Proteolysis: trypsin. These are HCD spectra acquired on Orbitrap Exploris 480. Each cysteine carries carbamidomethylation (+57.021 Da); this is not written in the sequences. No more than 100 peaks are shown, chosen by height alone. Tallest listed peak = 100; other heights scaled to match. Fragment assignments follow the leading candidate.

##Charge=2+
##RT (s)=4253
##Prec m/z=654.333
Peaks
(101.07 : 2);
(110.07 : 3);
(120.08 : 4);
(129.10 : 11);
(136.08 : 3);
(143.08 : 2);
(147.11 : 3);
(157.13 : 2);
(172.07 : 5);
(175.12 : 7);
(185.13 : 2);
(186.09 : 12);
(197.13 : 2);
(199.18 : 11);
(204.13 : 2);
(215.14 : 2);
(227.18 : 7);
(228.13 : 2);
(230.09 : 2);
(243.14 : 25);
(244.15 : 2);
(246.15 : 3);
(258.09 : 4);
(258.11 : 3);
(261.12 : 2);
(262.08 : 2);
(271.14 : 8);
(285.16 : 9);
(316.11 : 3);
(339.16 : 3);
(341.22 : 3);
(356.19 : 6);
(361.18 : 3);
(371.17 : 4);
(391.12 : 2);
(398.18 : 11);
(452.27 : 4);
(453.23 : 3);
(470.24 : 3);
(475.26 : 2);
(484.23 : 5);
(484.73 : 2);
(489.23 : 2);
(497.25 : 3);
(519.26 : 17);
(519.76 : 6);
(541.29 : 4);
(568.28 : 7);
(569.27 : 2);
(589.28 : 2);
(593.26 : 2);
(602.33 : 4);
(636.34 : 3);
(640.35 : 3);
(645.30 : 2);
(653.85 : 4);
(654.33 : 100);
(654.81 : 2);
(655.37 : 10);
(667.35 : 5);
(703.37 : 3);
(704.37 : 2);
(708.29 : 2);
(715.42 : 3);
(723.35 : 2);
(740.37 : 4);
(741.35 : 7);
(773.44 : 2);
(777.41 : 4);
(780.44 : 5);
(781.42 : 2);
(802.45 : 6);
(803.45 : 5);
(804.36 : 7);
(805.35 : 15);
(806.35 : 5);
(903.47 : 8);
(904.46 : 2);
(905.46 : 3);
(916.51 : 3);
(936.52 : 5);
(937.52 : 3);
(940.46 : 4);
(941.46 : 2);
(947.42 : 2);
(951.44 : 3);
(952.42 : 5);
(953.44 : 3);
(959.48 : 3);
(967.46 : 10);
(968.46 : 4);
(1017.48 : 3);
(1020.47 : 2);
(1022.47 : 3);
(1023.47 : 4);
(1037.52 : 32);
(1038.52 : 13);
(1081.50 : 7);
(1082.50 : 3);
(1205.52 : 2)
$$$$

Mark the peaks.
261.12 (y2), 398.18 (y3), 497.25 (y4), 568.28 (y5), 667.35 (y6), 780.44 (y7), 940.46 (y8), 1037.52 (y9), 519.26 (y9^2), 172.07 (b3), 271.14 (b4), 740.37 (b8), 243.14 (a4), 654.33 (parent^2), 371.17 (internal PCL), 640.35 (internal PCLVAV), 101.07 (imm. Q), 110.07 (imm. H), 244.15 (a4 13C), 519.76 (y9^2 13C), 941.46 (y8 13C), 1038.52 (y9 13C)

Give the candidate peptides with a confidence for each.
GGGVPCLVAVHQN
Confidence in the match: high

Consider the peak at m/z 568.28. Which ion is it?
The ion observed at m/z 568.28 is y5. It represents the last 5 residues (AVHQN), charge 1+.

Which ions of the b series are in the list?
b3, b4 and b8.

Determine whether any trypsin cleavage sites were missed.
No missed cleavages.